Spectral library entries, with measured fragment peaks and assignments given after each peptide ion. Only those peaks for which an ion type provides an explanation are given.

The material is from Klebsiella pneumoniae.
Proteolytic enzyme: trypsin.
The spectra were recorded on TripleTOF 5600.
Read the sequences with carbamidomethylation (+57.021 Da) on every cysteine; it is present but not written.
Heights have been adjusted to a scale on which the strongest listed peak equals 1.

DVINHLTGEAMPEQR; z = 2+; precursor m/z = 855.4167
175.119=0.40 "y1"
215.103=0.11 "b2"
303.178=0.20 "y2"
512.241=0.17 "y4-NH3"
529.272=0.15 "y4"
917.411=0.51 "y8"
1018.451=1.00 "y9"
1131.544=0.43 "y10"
Assignment confidence: firm, 99%